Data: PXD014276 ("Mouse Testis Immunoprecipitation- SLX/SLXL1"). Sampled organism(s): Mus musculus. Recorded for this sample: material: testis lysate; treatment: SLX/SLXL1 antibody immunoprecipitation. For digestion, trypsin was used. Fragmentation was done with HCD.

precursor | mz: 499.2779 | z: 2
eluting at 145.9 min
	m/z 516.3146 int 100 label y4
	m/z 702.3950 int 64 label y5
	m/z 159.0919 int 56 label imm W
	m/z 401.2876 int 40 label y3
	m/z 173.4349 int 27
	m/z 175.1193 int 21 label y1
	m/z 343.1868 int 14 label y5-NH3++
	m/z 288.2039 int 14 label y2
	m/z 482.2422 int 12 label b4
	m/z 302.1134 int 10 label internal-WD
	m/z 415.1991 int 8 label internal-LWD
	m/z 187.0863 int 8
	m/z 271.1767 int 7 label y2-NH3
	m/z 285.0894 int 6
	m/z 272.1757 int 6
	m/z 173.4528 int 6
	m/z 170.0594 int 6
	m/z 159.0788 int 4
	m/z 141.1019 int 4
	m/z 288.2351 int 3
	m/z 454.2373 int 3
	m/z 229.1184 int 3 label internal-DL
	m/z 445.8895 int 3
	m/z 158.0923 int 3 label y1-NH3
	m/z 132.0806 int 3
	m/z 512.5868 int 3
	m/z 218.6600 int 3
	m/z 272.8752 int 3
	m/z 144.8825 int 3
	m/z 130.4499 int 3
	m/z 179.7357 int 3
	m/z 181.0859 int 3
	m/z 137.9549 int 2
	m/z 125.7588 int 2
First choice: [Gln->pyro-Glu]-QALWDLIR
Confidence: secure, 99%
Other possibilities: none in contention
Monoisotopic mass: 996.5393 Da; Precursor mass error: +2.0 ppm; Backbone bonds with an ion: 5 of 7; Source protein: RIKEN cDNA 1700010I14 gene (1700010I14Rik, A0A3B2W887); Protein positions: 483-490; Precursor neutral mass: 996.541 Da; Residues whose order the peaks leave open: Q1-L3